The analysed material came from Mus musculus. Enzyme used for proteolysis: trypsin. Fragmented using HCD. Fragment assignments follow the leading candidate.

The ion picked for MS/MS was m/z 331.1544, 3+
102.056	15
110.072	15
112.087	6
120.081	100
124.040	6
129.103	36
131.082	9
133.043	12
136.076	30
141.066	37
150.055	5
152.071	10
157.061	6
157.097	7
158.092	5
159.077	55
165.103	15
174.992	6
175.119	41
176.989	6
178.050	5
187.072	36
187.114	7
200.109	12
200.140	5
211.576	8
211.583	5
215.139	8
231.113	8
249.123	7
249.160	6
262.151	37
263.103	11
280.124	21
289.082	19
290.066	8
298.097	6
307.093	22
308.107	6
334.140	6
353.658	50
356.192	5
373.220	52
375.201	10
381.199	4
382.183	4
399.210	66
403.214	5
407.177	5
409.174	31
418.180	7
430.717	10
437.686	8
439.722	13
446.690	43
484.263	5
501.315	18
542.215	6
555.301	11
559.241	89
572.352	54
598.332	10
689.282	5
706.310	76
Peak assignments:
102.06 imm E
110.07 imm H
112.09 imm R-NH3
120.08 imm F
129.10 a(2)
133.04 imm C(cam)
157.10 b(2)
158.09 y(1)-NH3
159.08 internal GE-CO
175.12 y(1)
187.07 internal GE
200.11 y(3)(2+)
262.15 y(2)
280.12 y(4)(2+)
298.10 internal C(+57.02)H
308.11 internal FC(+57.02)
334.14 internal GEF
353.66 y(5)(2+)
381.20 y(3)-H2O
382.18 y(3)-NH3
399.21 y(3)
418.18 y(6)(2+)
437.69 y(7)-H2O(2+)
446.69 y(7)(2+)
542.22 y(4)-NH3
559.24 y(4)
689.28 y(5)-NH3
706.31 y(5)
Candidates: {"VGEFC(+57.02)HSR": "firm"}
Modified residues: carbamidomethylation on C5; Calculated mass: 990.4341 Da; Mass error: +7.3 ppm; Intensity explained: 62%; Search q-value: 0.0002; Residues the ladder does not order: none